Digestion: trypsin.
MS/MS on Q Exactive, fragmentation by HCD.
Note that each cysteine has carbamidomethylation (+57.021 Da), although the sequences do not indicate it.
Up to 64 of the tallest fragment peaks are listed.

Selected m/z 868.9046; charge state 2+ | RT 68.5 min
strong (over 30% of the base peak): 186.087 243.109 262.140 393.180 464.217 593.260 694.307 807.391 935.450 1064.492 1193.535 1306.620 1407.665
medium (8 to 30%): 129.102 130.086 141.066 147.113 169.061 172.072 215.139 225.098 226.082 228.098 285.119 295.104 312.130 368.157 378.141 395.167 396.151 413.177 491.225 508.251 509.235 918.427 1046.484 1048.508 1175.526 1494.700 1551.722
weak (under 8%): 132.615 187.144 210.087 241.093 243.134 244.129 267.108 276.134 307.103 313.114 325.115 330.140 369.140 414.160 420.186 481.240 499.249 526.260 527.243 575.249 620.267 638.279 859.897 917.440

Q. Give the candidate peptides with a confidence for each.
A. ANGSTLEEQLTEAMDK - 99%

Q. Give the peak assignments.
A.
y1+	147.113
y2+	262.140
y3+	393.180
y4+	464.217
y5+	593.260
y6+	694.307
y7+	807.391
y8+	935.450
y9+	1064.492
y10+	1193.535
y11+	1306.620
y12+	1407.665
y13+	1494.700
y14+	1551.722
b2+	186.087
b3+	243.109
b4+	330.140
y1-H2O+	129.102
y1-NH3+	130.086
y2-H2O+	244.129
y5-H2O+	575.249
y8-H2O+	917.440
y8-NH3+	918.427
y9-H2O+	1046.484
y10-H2O+	1175.526
b2-NH3+	169.061
b3-H2O+	225.098
b3-NH3+	226.082
b4-H2O+	312.130
b4-NH3+	313.114
b5-H2O+	413.177
b5-NH3+	414.160
b6-H2O+	526.260
b6-NH3+	527.243
precursor-H2O++	859.897
internal NG	172.072
internal TL-CO	187.144
internal TL	215.139
internal LE	243.134

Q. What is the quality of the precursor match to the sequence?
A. Using the theoretical m/z of 868.9040, one obtains an error of +0.7 ppm.

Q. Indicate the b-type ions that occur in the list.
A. b2, b3 and b4.